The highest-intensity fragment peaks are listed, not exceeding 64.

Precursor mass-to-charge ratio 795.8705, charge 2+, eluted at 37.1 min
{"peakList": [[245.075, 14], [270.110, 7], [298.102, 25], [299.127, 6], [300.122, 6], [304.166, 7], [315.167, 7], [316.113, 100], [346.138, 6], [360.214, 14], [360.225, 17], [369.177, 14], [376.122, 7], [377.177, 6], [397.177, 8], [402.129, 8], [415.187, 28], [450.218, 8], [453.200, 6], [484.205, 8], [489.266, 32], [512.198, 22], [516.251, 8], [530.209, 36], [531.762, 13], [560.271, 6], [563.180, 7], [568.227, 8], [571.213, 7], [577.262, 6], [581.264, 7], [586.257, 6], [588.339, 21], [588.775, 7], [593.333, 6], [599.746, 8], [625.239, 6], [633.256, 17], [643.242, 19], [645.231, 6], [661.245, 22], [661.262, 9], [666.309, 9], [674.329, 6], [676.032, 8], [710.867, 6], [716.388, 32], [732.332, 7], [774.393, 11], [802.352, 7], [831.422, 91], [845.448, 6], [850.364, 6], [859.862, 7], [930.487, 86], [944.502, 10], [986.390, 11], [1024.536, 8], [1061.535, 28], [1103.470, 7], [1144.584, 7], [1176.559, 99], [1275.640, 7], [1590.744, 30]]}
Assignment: EDAVDMVDQVEGGVK
Conf.: 0.99
Lower-ranked matches: n/a
Mods: none
Molecular formula: C65H107N17O27S
Theoretical neutral mass: 1589.7243 Da
Precursor error: +1.3 ppm
Bond coverage: 10 of 14
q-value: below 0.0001
Protein match: TonB-dependent receptor SucA (CCNA_01194, A0A0H3C7C3)
Protein positions: 617-631
Species: Caulobacter vibrioides
Precursor neutral mass: 1589.726 Da
Order not fixed by the main ion series: E1-D2, G12-K15
Ions assigned: b2 245.075 | b3-H2O 298.102 | b3 316.113 | y4 360.225 | b4-H2O 397.177 | b4 415.187 | y5 489.266 | b5-H2O 512.198 | b5 530.209 | y6 588.339 | y11²⁺ 588.775 | a6 633.256 | b6-H2O 643.242 | b6 661.245 | y7 716.388 | y8 831.422 | y9 930.487 | b9-NH3 986.390 | y10 1061.535 | y11 1176.559 | y12 1275.640

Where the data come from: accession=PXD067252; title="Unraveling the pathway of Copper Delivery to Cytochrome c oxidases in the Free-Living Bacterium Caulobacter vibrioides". Sample origin: Caulobacter vibrioides NA1000. Conditions of this sample: strain: NA1000; material: whole cells. Cleavage enzyme: trypsin. Spectra were acquired on timsTOF Pro.